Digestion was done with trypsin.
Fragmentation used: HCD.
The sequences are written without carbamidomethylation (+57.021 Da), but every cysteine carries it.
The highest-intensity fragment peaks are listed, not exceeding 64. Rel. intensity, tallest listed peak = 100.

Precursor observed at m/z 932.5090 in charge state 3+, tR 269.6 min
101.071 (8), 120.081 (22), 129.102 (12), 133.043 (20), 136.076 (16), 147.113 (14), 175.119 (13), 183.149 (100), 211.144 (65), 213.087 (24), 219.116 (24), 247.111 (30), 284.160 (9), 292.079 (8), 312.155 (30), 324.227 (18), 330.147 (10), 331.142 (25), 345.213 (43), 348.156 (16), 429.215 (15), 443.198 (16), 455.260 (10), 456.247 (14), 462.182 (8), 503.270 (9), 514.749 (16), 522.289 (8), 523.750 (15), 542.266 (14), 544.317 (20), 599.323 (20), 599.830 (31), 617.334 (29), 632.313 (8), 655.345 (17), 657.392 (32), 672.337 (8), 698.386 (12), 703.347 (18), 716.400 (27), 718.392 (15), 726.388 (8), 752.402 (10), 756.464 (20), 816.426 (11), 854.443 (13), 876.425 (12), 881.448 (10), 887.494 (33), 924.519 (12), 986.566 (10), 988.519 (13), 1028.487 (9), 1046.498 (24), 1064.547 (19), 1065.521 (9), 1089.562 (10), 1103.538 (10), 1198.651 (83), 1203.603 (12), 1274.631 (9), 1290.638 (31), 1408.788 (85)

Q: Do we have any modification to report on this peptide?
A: Yes, record oxidation on M1.

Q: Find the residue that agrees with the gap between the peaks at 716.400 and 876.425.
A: Spacing 160.025 -> cysteine (C) with carbamidomethylation, residue mass 160.031.

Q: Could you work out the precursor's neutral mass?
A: From (m/z − 1.00728) × 3 we get 2794.505 Da.

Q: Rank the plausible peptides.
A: M(ox)VTVGIVCTSPILPLPDVMVLAQPTK - 99%

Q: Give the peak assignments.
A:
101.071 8 immonium Q
120.081 22 unknown
129.102 12 y1-18
133.043 20 immonium C(cam)
136.076 16 unknown
147.113 14 y1
175.119 13 unknown
183.149 100 internal PI-28
211.144 65 internal PI
213.087 24 internal PD
219.116 24 a2
247.111 30 b2
284.160 9 b3-64
292.079 8 unknown
312.155 30 internal PDV
324.227 18 internal PIL
330.147 10 b3-18
331.142 25 unknown
345.213 43 y3
348.156 16 b3
429.215 15 b4-18
443.198 16 internal PDVM
455.260 10 y4-18
456.247 14 y4-17
462.182 8 unknown
503.270 9 unknown
514.749 16 unknown
522.289 8 internal PLPDV
523.750 15 unknown
542.266 14 internal PDVMV
544.317 20 y5
599.323 20 b6-18
599.830 31 y11^2
617.334 29 b6
632.313 8 unknown
655.345 17 internal PDVMVL
657.392 32 y6
672.337 8 unknown
698.386 12 b7-18
703.347 18 unknown
716.400 27 b7
718.392 15 unknown
726.388 8 unknown
752.402 10 unknown
756.464 20 y7
816.426 11 unknown
854.443 13 unknown
876.425 12 b8
881.448 10 unknown
887.494 33 y8
924.519 12 unknown
986.566 10 y9
988.519 13 unknown
1028.487 9 unknown
1046.498 24 b10-18
1064.547 19 unknown
1065.521 9 unknown
1089.562 10 unknown
1103.538 10 unknown
1198.651 83 y11
1203.603 12 unknown
1274.631 9 b12
1290.638 31 unknown
1408.788 85 y13

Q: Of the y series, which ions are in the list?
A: y1, y3, y5, y6, y7, y8, y9, y11 and y13.

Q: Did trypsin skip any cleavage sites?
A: No site was missed.